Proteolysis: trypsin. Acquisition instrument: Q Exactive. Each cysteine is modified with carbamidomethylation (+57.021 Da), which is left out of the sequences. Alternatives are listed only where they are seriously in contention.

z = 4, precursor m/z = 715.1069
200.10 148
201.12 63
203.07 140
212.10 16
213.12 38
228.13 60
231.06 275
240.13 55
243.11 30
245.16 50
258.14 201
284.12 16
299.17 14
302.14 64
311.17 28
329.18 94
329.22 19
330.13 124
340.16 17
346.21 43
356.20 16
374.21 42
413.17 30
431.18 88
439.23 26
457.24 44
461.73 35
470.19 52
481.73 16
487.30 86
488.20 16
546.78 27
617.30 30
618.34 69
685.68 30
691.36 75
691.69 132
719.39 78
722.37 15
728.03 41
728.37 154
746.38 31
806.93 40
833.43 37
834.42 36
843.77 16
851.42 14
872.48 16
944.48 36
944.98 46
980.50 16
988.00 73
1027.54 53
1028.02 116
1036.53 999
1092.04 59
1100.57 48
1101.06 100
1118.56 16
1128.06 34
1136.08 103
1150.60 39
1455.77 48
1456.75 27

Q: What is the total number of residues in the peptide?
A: Peptide length = 26 residues.

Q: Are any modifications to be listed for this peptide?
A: No modifications to list.

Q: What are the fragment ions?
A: y3 = 374.21 | y4 = 487.30 | y5 = 618.34 | y6 = 719.39 | y7 = 833.43 | y8 = 980.50 | y10 = 1150.60 | y13 = 1455.77 | y13(2+) = 728.37 | y16(2+) = 944.48 | y17(2+) = 988.00 | y18(2+) = 1036.53 | y18(3+) = 691.36 | y19(2+) = 1100.57 | y20(2+) = 1136.08 | b2 = 231.06 | b3 = 330.13 | b4 = 431.18 | b5 = 488.20 | y18-H2O(2+) = 1027.54 | y18-NH3(2+) = 1028.02 | y19-NH3(2+) = 1092.04 | b4-H2O = 413.17 | b5-H2O = 470.19 | a2 = 203.07 | a3 = 302.14 | internal AQ = 200.10 | internal VT = 201.12 | internal GVA = 228.13 | internal VTG-H2O = 240.13 | internal VTG = 258.14 | internal VAQ = 299.17 | internal TGVA = 329.18 | internal GVAQ = 356.20 | internal PSFER = 617.30 | y18(3+) 13C = 691.69 | y16(2+) 13C = 944.98 | y19(2+) 13C = 1101.06

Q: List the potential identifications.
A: DDVTGVAQPSFERPHALGFNTMLQAR
ID confidence: 99%

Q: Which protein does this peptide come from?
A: DUF1302 domain-containing protein (MXAN_2659, Q1D8Z5), residues 485 to 510.

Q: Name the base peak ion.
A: m/z 1036.53 is y18(2+): the last 18 residues (PSFERPHALGFNTMLQAR), charge 2+.

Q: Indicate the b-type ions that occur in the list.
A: b2, b3, b4 and b5.